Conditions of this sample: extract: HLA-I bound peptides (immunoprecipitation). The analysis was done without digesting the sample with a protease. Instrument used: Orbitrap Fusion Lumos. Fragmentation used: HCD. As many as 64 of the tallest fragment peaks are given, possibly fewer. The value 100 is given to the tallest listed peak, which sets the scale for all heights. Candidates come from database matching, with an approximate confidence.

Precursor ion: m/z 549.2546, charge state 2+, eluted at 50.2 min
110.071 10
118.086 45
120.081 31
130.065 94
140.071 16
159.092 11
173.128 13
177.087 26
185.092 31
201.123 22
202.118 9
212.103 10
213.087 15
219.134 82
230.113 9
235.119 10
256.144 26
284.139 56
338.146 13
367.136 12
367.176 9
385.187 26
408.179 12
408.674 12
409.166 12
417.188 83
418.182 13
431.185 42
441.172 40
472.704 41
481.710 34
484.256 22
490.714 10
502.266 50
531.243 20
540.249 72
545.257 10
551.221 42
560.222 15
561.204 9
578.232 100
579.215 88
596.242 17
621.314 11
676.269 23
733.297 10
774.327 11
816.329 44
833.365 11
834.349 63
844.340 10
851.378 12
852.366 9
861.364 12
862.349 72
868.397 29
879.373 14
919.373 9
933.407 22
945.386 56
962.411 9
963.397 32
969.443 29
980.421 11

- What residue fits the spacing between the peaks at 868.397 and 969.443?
  Between the peaks lies a gap of 101.046, matching threonine (T), for which the residue mass is 101.048.

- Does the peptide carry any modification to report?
  No, there is none to report.

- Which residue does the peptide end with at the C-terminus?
  Valine, written V.

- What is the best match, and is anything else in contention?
  QTNDHPWTV (confidence 0.99)

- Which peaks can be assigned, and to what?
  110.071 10 imm H
118.086 45 y(1)
120.081 31 none
130.065 94 none
140.071 16 none
159.092 11 imm W
173.128 13 none
177.087 26 none
185.092 31 none
201.123 22 y(2)-H2O
202.118 9 a(2)
212.103 10 b(2)-H2O
213.087 15 b(2)-NH3
219.134 82 y(2)
230.113 9 b(2)
235.119 10 HP internal
256.144 26 PW-CO internal
284.139 56 PW internal
338.146 13 b(6)-H2O++
367.136 12 NDH internal
367.176 9 PWT-H2O internal
385.187 26 PWT internal
408.179 12 none
408.674 12 none
409.166 12 none
417.188 83 none
418.182 13 none
431.185 42 b(7)-H2O++
441.172 40 b(4)-H2O
472.704 41 none
481.710 34 b(8)-H2O++
484.256 22 y(4)-H2O
490.714 10 b(8)++
502.266 50 y(4)
531.243 20 none
540.249 72 precursor-H2O++
545.257 10 none
551.221 42 none
560.222 15 none
561.204 9 none
578.232 100 b(5)-H2O
579.215 88 b(5)-NH3
596.242 17 b(5)
621.314 11 y(5)-H2O
676.269 23 b(6)-NH3
733.297 10 none
774.327 11 none
816.329 44 none
833.365 11 none
834.349 63 none
844.340 10 none
851.378 12 a(7)
852.366 9 none
861.364 12 b(7)-H2O
862.349 72 b(7)-NH3
868.397 29 y(7)
879.373 14 b(7)
919.373 9 none
933.407 22 none
945.386 56 none
962.411 9 b(8)-H2O
963.397 32 b(8)-NH3
969.443 29 y(8)
980.421 11 b(8)

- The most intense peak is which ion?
  The peak at m/z 578.232 is assigned to b(5)-H2O, which represents the first 5 residues (QTNDH), charge 1+ after loss of water.

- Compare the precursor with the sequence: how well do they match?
  Computed m/z 549.2542, giving +0.8 ppm error.

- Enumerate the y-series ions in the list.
  y1, y2, y4, y7 and y8.

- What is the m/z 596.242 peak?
  The ion observed at m/z 596.242 is b(5). It represents the first 5 residues (QTNDH), charge 1+.